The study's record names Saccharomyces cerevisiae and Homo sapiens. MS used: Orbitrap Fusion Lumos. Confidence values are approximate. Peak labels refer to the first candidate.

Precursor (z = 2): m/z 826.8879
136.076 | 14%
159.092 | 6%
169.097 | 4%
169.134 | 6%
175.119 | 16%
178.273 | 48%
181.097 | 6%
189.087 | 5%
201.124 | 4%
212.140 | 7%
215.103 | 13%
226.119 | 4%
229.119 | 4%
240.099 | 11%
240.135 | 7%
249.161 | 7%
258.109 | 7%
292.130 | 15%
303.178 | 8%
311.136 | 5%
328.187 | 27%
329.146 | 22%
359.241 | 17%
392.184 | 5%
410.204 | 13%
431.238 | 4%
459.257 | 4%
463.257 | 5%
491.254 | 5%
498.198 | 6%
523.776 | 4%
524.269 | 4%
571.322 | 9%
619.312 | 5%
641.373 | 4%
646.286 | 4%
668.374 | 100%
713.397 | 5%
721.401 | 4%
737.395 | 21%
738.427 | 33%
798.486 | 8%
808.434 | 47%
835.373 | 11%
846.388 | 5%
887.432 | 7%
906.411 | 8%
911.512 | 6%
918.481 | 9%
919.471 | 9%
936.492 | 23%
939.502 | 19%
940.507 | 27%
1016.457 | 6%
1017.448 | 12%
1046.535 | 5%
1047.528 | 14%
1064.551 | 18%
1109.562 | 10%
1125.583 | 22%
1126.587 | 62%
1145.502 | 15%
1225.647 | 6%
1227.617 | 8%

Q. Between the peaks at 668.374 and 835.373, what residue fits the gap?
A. Peak-to-peak difference 166.999; matches serine (S) with phosphorylation, residue mass 166.998.

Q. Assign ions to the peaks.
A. {"y_1": 175.119, "y_3": 359.241, "y_5": 571.322, "y_6": 668.374, "y_7": 835.373, "y_8": 906.411, "b_2": 215.103, "b_3": 328.187, "b_4": 491.254, "b_5": 619.312, "y_7-98": 737.395, "y_8-98": 808.434, "y_9-98": 936.492, "y_9-18": 1016.457, "y_9-17": 1017.448, "y_10-98": 1064.551, "y_10-17": 1145.502, "y_11-98": 1227.617, "b_8-98": 887.432, "a_4": 463.257, "DL-28 internal": 201.124, "DL internal": 229.119, "YQ internal": 292.130, "DLY internal": 392.184, "Imm-Y": 136.076}

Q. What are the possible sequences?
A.
* VDLYQQAS(ph)PPDALR (0.99)

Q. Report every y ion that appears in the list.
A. y1, y3, y5, y6, y7 and y8.

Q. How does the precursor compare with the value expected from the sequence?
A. Error in ppm: +0.3 (calculated m/z 826.8876).